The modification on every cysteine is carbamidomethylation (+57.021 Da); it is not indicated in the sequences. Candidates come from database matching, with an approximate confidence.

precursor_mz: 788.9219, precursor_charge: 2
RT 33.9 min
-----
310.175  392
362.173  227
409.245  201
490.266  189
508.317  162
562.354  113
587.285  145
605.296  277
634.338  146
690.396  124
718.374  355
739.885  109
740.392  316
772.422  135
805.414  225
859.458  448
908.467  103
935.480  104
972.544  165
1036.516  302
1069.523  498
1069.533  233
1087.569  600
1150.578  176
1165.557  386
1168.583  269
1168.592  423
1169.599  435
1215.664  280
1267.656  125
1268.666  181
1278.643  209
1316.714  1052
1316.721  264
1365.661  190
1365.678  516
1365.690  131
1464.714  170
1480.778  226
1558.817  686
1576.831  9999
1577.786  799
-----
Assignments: [(310.175, "y2+"), (362.173, "b3+"), (409.245, "y3+"), (490.266, "b4+"), (508.317, "y4+"), (587.285, "b5-H2O+"), (605.296, "b5+"), (634.338, "b11++"), (718.374, "b6+"), (740.392, "y12++"), (772.422, "y6+"), (805.414, "b7+"), (859.458, "y7+"), (972.544, "y8+"), (1069.523, "b9+"), (1087.569, "y9+"), (1150.578, "b10-H2O+"), (1168.592, "b10+"), (1169.599, "b10+ 13C"), (1215.664, "y10+"), (1267.656, "b11+"), (1268.666, "b11+ 13C"), (1316.714, "y11+"), (1576.831, "precursor+")]
Best match: PYTKDLSTYVVYK
ID confidence: very strong
Molecular formula: C75H113N15O22; Theoretical neutral mass: 1575.8185 Da; Intensity explained: 78%; Bond coverage: 10 of 12; Residues whose order the peaks leave open: T8-Y9, Y12-K13

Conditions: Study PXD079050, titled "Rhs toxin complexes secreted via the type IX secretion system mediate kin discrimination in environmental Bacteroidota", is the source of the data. Origin (species): Chryseobacterium nematophagum. Sample details: material: culture supernatant (secreted proteins); genotype: wild type; time: overnight culture; extract: TCA precipitation. The digest was prepared with trypsin. The instrument in this experiment was timsTOF HT.